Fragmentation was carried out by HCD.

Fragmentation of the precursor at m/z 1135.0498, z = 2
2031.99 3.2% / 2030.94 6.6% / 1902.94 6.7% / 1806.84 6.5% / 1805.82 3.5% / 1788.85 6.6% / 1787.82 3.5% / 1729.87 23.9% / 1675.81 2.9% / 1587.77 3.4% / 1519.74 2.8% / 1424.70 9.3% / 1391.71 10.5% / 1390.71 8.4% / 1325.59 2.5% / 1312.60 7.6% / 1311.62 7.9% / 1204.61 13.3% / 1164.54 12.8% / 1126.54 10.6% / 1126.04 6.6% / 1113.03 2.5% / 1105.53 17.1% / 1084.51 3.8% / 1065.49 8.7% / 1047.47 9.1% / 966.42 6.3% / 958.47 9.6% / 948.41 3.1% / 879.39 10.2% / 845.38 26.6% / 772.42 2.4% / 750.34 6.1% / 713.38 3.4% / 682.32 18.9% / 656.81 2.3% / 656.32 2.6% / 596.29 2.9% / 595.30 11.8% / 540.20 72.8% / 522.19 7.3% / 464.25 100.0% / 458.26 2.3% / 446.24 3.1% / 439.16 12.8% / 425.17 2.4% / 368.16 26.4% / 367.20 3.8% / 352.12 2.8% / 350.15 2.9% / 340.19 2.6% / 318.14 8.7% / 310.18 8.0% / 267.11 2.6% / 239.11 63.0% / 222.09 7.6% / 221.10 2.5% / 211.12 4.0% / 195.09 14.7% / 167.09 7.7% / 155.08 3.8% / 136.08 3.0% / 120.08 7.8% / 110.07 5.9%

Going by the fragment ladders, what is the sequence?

The neutral mass calculated from the precursor m/z 1135.0498 and charge 2+ is 2268.085 Da.

y series | from C-terminus | start H2O + H+ (19.018):
y2 310.18: +291.16 = a gap that fits K + Y (order open)
y3 367.20: +57.02 = G
y4 464.25: +97.05 = P
y5 595.30: +131.05 = M
y6 682.32: +87.02 = S
y7 845.38: +163.06 = Y
y8 958.47: +113.09 = L/I
y9 1105.53: +147.06 = F
y10 1204.61: +99.08 = V
y12 1390.71: +186.10 = a gap that fits S + V (order open)
y13 1519.74: +129.03 = E
y15 1729.87: +210.13 = a gap that fits L/I + P (order open)
y 2030.94: +301.07 = residues not identified by this step
Beyond the last y ion, up to the whole peptide (MH+): 238.15 = residues not identified by this step

b series | from N-terminus | start H+ (1.007):
b2 239.11: +238.10 = a gap that fits H + T (order open)
b3 368.16: +129.05 = E
b4 425.17: +57.01 = G
b5 540.20: +115.03 = D
b7 750.34: +210.14 = a gap that fits L/I + P (order open)
b8 879.39: +129.05 = E
b9 966.42: +87.03 = S
b10 1065.49: +99.07 = V
b11 1164.54: +99.05 = V
b12 1311.62: +147.08 = F
b13 1424.70: +113.08 = L/I
b14 1587.77: +163.07 = Y
b 1805.82: +218.05 = residues not identified by this step

From these steps alone: [gap 238.10]EGD[gap 210.14]ESVVFLYSMPG[gap 291.16]. L stands for leucine or isoleucine, which have the same mass.

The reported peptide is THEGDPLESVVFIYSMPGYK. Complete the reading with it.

238.10 Da is TH, whose residues add up to 238.107.
210.14 Da is PL, whose residues add up to 210.137.
291.16 Da is YK, whose residues add up to 291.158.
Its calculated mass is 2268.077 Da, and the precursor gives 2268.085.

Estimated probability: 99%
Assigned peaks: y2 (310.18); y3 (367.20); y4 (464.25); y5 (595.30); y6 (682.32); y7 (845.38); y8 (958.47); y9 (1105.53); y10 (1204.61); y12 (1390.71); y13 (1519.74); y15 (1729.87); y18 (2030.94); y19++ (1084.51); b2 (239.11); b3 (368.16); b4 (425.17); b5 (540.20); b7 (750.34); b8 (879.39); b9 (966.42); b10 (1065.49); b11 (1164.54); b12 (1311.62); b12++ (656.32); b13 (1424.70); b14 (1587.77); b16 (1805.82); y4-H2O (446.24); b2-H2O (221.10); b3-H2O (350.15); b5-H2O (522.19); b9-H2O (948.41); b10-H2O (1047.47); b16-H2O (1787.82); a2 (211.12); p-H2O++ (1126.04); p-NH3++ (1126.54); int(PG) (155.08); int(HE) (267.11); int(PGY) (318.14); int(PLE) (340.19); int(HEGD) (439.16); imm(H) (110.07); imm(F) (120.08); imm(Y) (136.08); y12 13C (1391.71); b16 13C (1806.84)